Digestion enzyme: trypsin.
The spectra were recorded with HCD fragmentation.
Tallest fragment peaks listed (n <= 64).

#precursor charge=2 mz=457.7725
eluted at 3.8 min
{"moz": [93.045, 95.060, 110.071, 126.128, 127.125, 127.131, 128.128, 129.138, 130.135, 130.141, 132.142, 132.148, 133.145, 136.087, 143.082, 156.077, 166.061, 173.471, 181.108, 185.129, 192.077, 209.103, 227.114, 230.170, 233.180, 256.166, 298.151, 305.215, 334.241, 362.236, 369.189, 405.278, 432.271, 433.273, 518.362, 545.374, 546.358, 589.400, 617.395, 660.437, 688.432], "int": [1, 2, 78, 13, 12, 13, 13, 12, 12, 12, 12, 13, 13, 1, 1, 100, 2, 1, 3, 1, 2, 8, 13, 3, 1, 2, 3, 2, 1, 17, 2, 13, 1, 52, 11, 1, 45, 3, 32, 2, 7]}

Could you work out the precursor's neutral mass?
A neutral mass of 913.530 Da follows from (m/z − 1.00728) × 2.

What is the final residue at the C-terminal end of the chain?
H, histidine.

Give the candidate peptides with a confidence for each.
(itraq8)-GAIAAAH 99%

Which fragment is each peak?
{"immonium H": 110.071, "AA internal": 143.082, "y1": 156.077, "AI internal": 185.129, "y2-H2O": 209.103, "y2": 227.114, "AIA internal": 256.166, "y3": 298.151, "tag ion": 305.215, "a1": 334.241, "b1": 362.236, "y4": 369.189, "a2": 405.278, "b2": 433.273, "a3": 518.362, "b3": 546.358, "a4": 589.400, "b4": 617.395, "a5": 660.437, "b5": 688.432}

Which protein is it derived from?
Fructose-bisphosphate aldolase (FBA1, P14540), residues 86 to 92.

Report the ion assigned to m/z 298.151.
m/z 298.151 represents y3, namely the last 3 residues (AAH), charge 1+.

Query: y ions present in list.
y1, y2, y3 and y4.

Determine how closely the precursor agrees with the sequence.
From the calculated m/z, 457.7717, an error of +1.8 ppm follows.